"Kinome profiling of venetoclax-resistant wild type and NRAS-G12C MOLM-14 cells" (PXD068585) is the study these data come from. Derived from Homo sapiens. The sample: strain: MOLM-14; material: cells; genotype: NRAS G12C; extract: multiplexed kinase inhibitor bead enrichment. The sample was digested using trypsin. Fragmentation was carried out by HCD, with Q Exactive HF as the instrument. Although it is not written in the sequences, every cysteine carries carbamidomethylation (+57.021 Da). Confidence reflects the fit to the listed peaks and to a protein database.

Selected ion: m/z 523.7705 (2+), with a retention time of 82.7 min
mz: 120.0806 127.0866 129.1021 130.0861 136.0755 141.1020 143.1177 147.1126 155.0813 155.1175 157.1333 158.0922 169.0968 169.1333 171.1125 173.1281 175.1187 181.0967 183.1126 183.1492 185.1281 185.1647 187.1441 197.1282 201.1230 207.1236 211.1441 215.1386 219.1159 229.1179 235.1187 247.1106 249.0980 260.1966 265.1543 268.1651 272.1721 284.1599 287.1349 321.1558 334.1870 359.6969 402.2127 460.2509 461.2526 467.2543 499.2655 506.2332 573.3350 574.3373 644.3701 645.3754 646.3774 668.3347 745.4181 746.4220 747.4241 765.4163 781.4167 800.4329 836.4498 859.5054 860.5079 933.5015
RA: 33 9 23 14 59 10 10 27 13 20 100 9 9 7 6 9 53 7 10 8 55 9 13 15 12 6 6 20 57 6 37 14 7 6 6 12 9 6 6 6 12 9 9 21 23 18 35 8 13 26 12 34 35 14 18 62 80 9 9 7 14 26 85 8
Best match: M[Oxidation]VTTVPHVF (weak, 55%)
Observed mass: 1045.526 Da
Annotated peaks: 120.0806 (immonium F); 183.1126 (b2-CH4SO); 219.1159 (a2); 247.1106 (b2); 265.1543 (y2); 284.1599 (b3-CH4SO); 402.2127 (y3); 499.2655 (y4); 800.4329 (y7)